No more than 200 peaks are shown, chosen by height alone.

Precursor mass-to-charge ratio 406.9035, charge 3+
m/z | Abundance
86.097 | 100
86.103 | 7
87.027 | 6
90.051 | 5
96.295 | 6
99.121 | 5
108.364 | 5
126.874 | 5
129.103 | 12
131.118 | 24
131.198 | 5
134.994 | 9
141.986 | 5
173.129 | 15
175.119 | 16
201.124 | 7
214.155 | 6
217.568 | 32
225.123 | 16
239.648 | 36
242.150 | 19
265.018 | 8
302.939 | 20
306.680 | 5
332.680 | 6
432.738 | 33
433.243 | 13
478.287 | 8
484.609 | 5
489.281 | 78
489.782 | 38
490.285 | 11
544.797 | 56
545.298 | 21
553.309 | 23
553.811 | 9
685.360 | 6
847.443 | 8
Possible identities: {"LQLSLADFRR": "very strong, 99%"}
Modifications: none
Formula: C54H91N17O15
Theoretical neutral mass: 1217.6881 Da
Precursor error: +0.5 ppm
Matched intensity: 75%
Organism: Homo sapiens
Order taken from the database: S4-L5, A6-D7, F8-R9
Ion assignments: 86.10 (imm L/I), 489.28 (y8^2+), 544.80 (y9-NH3^2+), 489.78 (y8^2+ 13C), 239.65 (y3^2+), 432.74 (y7^2+), 553.31 (y9^2+), 545.30 (y9-NH3^2+ 13C), 242.15 (b2), 175.12 (y1), 225.12 (b2-NH3), 173.13 (internal-LS-CO), 433.24 (y7^2+ 13C), 490.29 (y8^2+ 13C2), 553.81 (y9^2+ 13C), 478.29 (y3), 847.44 (y7-NH3), 201.12 (internal-LS), 214.16 (a2), 332.68 (y5^2+)

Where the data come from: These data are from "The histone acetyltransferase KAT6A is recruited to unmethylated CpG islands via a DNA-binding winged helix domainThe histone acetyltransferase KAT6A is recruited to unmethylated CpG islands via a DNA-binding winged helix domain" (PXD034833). Sample species: Homo sapiens. The sample: strain: HEK293; material: cells; extract: FLAG immunoprecipitation. The peptides come from proteins digested with trypsin. For these measurements the instrument was Q Exactive HF and fragmentation was done by HCD.